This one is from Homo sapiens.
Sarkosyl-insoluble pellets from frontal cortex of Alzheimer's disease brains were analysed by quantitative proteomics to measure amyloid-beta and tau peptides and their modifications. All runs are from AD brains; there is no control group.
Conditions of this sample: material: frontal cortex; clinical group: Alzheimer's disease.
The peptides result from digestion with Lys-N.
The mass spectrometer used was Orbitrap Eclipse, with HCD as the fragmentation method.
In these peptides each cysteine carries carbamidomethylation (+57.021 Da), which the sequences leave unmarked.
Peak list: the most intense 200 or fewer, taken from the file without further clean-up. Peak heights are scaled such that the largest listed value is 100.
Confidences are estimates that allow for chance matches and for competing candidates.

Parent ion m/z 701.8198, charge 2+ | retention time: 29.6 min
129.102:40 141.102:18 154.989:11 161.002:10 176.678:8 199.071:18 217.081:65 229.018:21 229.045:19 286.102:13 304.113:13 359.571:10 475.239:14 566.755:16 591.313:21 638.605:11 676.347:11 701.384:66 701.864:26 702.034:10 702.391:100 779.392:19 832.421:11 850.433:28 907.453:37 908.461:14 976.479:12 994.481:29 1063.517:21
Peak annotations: 591.313 (b5) | 779.392 (b7) | 850.433 (b8) | 907.453 (b9) | 994.481 (b10) | 217.081 (y2-H2O) | 304.113 (y3-H2O) | 832.421 (b8-H2O) | 976.479 (b10-H2O) | 1063.517 (b11-H2O) | 908.461 (b9 isotope)
Putative IDs: {"KSFVESTAGSSSES": "fairly confident, 90%"}
Mods: none
Formula: C57H91N15O26
Precursor error: -0.7 ppm
Observed mass: 1401.625 Da